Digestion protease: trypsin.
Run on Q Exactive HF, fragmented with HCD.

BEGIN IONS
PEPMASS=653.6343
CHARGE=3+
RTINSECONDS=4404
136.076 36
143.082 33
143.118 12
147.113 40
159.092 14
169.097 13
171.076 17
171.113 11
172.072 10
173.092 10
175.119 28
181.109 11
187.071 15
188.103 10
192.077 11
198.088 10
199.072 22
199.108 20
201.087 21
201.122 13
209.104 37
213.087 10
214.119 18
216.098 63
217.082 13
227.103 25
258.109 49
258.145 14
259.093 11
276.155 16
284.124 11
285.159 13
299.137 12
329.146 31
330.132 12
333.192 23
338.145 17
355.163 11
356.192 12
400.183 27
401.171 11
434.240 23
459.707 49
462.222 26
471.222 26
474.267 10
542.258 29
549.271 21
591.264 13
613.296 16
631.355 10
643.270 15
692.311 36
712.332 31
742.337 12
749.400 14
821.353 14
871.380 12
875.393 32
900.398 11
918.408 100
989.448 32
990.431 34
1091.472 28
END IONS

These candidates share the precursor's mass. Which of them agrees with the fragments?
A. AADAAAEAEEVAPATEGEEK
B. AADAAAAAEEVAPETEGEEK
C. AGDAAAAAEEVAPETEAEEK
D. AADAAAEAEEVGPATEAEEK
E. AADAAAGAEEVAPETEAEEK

The answer is B. b and y ions matched: 10 for A, 18 for B, 2 for C, 7 for D and 7 for E.

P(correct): 99%
Peak annotations:
143.08: b2
143.12: int(VA-28)
147.11: y1
169.10: int(AP)
171.11: int(VA)
173.09: int(AE-28)
187.07: int(AD)
199.11: int(PE-28)
201.09: int(AE)
214.12: int(AAA)
227.10: int(PE)
258.11: b3
258.15: y2-18
259.09: int(EE)
276.16: y2
285.16: int(AAAA)
329.15: b4
330.13: int(AEE)
338.15: y6-17^2
400.18: b5
459.71: y8^2
462.22: y4
471.22: b6
542.26: b7
591.26: y5
613.30: b8
692.31: y6
742.34: b9
821.35: y7
871.38: b10
900.40: y8-18
918.41: y8
989.45: y9
Apparently also in the isolation window: TNTDYYDTWK, 2+, precursor 653.79. Ions: b2 216.10, y2 333.19, y3 434.24, y4 549.27, y5 712.33, y6 875.39, y8 1091.47